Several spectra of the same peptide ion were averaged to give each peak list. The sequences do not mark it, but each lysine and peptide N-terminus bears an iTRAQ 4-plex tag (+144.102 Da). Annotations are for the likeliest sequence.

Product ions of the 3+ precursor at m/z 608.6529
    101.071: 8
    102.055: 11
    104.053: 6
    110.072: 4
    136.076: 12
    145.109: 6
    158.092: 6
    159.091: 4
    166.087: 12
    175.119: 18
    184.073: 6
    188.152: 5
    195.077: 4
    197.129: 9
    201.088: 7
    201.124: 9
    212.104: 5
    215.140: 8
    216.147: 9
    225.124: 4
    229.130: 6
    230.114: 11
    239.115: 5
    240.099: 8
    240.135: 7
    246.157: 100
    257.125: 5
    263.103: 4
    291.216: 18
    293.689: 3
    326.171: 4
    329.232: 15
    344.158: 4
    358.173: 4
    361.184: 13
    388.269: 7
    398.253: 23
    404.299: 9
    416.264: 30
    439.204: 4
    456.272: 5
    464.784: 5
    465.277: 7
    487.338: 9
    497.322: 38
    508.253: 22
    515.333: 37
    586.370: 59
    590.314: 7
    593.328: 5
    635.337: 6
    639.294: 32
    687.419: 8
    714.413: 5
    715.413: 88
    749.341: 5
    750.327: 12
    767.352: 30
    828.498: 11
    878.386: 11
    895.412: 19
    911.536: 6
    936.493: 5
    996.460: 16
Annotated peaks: {"175.119": "y1+", "246.157": "y2+", "361.184": "y3+", "508.253": "y4+", "639.294": "y5+", "767.352": "y6+", "895.412": "y7+", "996.460": "y8+", "216.147": "b1+", "329.232": "b2+", "416.264": "b3+", "515.333": "b4+", "586.370": "b5+", "715.413": "b6+", "828.498": "b7+", "158.092": "y1-NH3+", "229.130": "y2-NH3+", "344.158": "y3-NH3+", "749.341": "y6-H2O+", "750.327": "y6-NH3+", "878.386": "y7-NH3+", "439.204": "y7-H2O++", "398.253": "b3-H2O+", "497.322": "b4-H2O+", "911.536": "b8-H2O+", "188.152": "a1+", "388.269": "a3+", "487.338": "a4+", "687.419": "a6+", "197.129": "internal LT-H2O", "201.088": "internal AE", "201.124": "internal LS", "212.104": "internal TQ-H2O", "215.140": "internal LT", "230.114": "internal TQ", "257.125": "internal QQ", "263.103": "internal FD", "358.173": "internal TQQ", "101.071": "imm(Q)", "102.055": "imm(E)", "104.053": "imm(M)", "145.109": "cleaved tag"}
Top candidate: ALSVAELTQQMFDAR - firm, 99%
Modifications: only the fixed ones
Theoretical neutral mass: 1822.9369 Da

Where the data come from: Biological source: Plasmodium falciparum. MS2 fragmentation method: HCD.